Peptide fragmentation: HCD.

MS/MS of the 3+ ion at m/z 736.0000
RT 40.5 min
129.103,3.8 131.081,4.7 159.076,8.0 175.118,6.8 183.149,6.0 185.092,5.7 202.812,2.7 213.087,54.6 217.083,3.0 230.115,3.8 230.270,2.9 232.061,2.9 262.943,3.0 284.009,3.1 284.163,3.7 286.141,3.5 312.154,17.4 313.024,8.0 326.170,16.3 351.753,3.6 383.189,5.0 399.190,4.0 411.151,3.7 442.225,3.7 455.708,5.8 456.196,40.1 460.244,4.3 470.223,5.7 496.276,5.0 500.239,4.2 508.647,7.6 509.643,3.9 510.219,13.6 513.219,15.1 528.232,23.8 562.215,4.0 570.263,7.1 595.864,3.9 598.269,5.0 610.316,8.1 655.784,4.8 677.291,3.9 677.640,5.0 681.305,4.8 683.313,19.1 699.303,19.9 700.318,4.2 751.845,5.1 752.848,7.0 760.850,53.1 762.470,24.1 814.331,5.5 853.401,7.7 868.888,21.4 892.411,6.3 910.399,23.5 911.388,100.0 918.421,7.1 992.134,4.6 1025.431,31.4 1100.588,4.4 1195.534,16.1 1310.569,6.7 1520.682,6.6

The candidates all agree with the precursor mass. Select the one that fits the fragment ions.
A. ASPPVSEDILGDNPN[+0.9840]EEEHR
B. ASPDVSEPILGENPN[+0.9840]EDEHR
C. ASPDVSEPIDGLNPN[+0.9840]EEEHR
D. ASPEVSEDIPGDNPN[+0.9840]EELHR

Answer: C, ASPDVSEPIDGLNPN[+0.9840]EEEHR.

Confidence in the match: secure
Ion assignments: a2 131.081 | b2 159.076 | y1 175.118 | int. SP 185.092 | int. PD 213.087 | int. SE 217.083 | int. IDG 286.141 | int. PDV 312.154 | int. PID 326.170 | int. PIDG 383.189 | y7^2 456.196 | b5 470.223 | int. PIDGL 496.276 | y8^2 513.219 | int. PDVSE 528.232 | y4 570.263 | y10^2 598.269 | int. PIDGLN 610.316 | y11^2 655.784 | y18^3 683.313 | y5 699.303 | y13-H2O^2 751.845 | y13^2 760.850 | y6 814.331 | y15^2 868.888 | y7 911.388 | y16^2 918.421 | y8 1025.431 | y10 1195.534 | y11 1310.569 | y13 1520.682